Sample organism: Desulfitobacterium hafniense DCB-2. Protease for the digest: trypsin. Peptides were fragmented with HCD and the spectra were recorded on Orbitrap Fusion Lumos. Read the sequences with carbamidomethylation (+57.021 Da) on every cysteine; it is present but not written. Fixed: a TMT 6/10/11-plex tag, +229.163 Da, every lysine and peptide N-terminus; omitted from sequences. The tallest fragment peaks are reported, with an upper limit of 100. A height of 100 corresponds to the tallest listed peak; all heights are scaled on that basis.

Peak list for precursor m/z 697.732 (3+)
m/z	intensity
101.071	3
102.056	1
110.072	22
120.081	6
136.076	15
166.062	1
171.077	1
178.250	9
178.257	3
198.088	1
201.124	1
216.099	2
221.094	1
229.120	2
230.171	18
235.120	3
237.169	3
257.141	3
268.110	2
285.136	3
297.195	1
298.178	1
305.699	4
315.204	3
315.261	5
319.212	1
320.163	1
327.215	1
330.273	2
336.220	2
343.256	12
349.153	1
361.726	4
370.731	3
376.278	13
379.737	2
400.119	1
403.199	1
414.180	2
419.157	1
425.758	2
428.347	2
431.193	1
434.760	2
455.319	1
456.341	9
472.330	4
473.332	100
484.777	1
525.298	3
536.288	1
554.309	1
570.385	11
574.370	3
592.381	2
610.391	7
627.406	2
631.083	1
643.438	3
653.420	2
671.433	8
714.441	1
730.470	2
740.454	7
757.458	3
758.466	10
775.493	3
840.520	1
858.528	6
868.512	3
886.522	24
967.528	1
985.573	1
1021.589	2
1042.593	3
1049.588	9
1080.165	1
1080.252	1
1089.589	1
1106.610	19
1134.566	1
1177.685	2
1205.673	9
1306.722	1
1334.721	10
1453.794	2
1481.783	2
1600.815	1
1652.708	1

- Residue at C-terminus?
  Lysine (K)

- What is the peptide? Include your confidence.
  LINTSQYGVEFHPK
Certainty: 0.99

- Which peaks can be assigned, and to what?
  101.071 (immonium Q); 102.056 (immonium E); 110.072 (immonium H); 120.081 (immonium F); 136.076 (immonium Y); 198.088 (int. NT-H2O); 201.124 (int. VE-CO); 216.099 (int. NT); 221.094 (int. YG); 229.120 (int. VE); 230.171 (tag ion); 235.120 (int. HP); 237.169 (y2++); 257.141 (int. FH-CO); 285.136 (int. FH); 305.699 (y3++); 315.261 (a1); 320.163 (int. YGV); 343.256 (b1); 349.153 (int. QYG); 376.278 (y1); 414.180 (int. EFH); 428.347 (a2); 431.193 (int. NTSQ); 455.319 (y2-H2O); 456.341 (b2); 473.332 (y2); 484.777 (y6-NH3++); 570.385 (b3); 592.381 (y3-H2O); 610.391 (y3); 643.438 (a4); 653.420 (b4-H2O); 671.433 (b4); 730.470 (a5); 740.454 (b5-H2O); 757.458 (y4); 758.466 (b5); 858.528 (a6); 868.512 (b6-H2O); 886.522 (b6); 985.573 (y6); 1021.589 (a7); 1042.593 (y7); 1049.588 (b7); 1089.589 (b8-NH3); 1106.610 (b8); 1177.685 (a9); 1205.673 (b9); 1306.722 (a10); 1334.721 (b10); 1453.794 (a11); 1481.783 (b11)

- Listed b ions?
  b1, b2, b3, b4, b5, b6, b7, b8, b9, b10 and b11.